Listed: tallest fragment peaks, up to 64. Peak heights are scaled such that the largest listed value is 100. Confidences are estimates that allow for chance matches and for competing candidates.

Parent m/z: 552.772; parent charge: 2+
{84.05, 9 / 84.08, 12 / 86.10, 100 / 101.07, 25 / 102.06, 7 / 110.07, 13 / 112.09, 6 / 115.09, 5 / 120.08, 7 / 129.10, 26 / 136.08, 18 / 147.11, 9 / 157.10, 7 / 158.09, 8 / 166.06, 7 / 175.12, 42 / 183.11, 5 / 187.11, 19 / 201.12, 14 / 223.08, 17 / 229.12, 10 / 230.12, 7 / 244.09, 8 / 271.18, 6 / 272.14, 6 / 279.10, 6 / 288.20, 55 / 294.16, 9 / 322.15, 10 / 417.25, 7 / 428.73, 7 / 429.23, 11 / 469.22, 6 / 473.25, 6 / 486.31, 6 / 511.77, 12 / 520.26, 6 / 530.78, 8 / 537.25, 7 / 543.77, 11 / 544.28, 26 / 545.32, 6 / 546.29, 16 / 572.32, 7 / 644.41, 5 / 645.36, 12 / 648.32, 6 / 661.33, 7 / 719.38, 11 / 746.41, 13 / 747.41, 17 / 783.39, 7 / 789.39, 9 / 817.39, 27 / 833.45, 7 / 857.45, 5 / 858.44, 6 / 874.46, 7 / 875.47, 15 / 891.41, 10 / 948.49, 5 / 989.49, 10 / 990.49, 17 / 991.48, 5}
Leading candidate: [Formyl]-HGVFVGSAM[Oxidation]R
Match confidence: 85%
Mods: formylation on the N-terminus and oxidation on M9
Formula: C47H73N15O14S
Theoretical neutral mass: 1103.5182 Da
Backbone bonds with an ion: 7 of 9
Source protein: Phosphoenolpyruvate carboxykinase [GTP], mitochondrial (PCK2, Q16822)
Protein's organism: Homo sapiens
Order taken from the database: G6-A8
Peak annotations: imm(H) (110.07); imm(R-NH3) (112.09); imm(F) (120.08); y1-NH3 (158.09); b1 (166.06); y1 (175.12); b2 (223.08); a3 (294.16); b3 (322.15); b4 (469.22); y5 (537.25); prec-H2O(2+) (543.77); y6-CH4SO (572.32); y7-CH4SO (719.38); b8 (783.39); y9-CH4SO (875.47)

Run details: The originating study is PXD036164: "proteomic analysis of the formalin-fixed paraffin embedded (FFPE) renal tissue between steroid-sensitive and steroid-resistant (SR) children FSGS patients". Sample: Homo sapiens. Experimental condition: material: kidney biopsy, formalin-fixed paraffin-embedded; clinical group: focal segmental glomerulosclerosis (children). The digestion used trypsin. Measured on Q Exactive HF (HCD).